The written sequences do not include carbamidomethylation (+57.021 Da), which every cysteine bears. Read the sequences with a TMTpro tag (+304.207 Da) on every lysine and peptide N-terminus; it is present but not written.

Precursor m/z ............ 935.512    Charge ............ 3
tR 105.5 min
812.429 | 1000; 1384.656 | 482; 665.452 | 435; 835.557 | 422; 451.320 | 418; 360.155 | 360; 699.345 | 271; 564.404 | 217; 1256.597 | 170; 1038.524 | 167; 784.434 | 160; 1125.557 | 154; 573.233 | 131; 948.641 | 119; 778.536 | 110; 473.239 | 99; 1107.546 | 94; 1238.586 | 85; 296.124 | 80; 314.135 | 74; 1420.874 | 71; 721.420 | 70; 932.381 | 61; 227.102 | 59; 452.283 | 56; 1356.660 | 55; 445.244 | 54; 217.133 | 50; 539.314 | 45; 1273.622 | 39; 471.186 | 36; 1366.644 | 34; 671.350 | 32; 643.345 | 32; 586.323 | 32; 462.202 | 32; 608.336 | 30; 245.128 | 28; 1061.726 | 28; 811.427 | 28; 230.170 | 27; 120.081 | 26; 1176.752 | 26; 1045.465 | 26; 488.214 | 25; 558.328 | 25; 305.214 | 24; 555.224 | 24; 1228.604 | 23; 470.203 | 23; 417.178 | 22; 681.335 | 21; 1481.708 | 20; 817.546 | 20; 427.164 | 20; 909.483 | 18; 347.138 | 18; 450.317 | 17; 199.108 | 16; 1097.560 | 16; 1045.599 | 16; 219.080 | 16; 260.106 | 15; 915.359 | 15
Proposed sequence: FSCIPESMQPFDLLGITIK
Reliability: 99%
Modifications: only the fixed ones; Monoisotopic mass: 2803.5149 Da; Bond coverage: 18 of 18; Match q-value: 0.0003; Source protein: Multivesicular body subunit 12B (Mvb12b, A0ABK0L6V2); Protein's organism: Rattus norvegicus; Observed mass: 2803.514 Da; Order not fixed by the main ion series: none
Fragment assignments: 120.081 (Imm-F), 199.108 (int PE-CO), 217.133 (int PF-CO), 219.080 (int SM), 227.102 (int PE), 245.128 (int PF), 260.106 (int MQ), 296.124 (int PES-H2O), 305.214 (cleaved tag), 314.135 (int PES), 347.138 (int SMQ), 360.155 (int PFD), 451.320 (y1), 452.283 (b1), 473.239 (int PFDL), 488.214 (int QPFD), 539.314 (b2), 564.404 (y2), 573.233 (int PESMQ), 586.323 (int PFDLL), 643.345 (int PFDLLG), 665.452 (y3), 671.350 (a3), 681.335 (b3-H2O), 699.345 (b3), 778.536 (y4), 784.434 (a4), 812.429 (b4), 817.546 (y5-H2O), 835.557 (y5), 909.483 (b5), 948.641 (y6), 1038.524 (b6), 1061.726 (y7), 1097.560 (a7), 1107.546 (b7-H2O), 1125.557 (b7), 1176.752 (y8), 1228.604 (a8), 1238.586 (b8-H2O), 1256.597 (b8), 1356.660 (a9), 1366.644 (b9-H2O), 1384.656 (b9), 1420.874 (y10), 1481.708 (b10)

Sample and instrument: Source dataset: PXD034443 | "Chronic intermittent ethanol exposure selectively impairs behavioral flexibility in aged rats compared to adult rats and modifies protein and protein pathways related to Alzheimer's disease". Sample source (organism): Rattus norvegicus. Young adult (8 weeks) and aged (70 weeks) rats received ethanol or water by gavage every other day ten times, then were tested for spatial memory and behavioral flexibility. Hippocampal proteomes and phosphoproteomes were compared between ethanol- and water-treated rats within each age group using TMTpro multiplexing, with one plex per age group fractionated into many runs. Recorded for this sample: material: hippocampus; time: young adult (8 weeks old at start); tmt mix: ethanol gavage and water gavage rats; fraction: 18. Protease for the digest: trypsin. The instrument used was Q Exactive HF.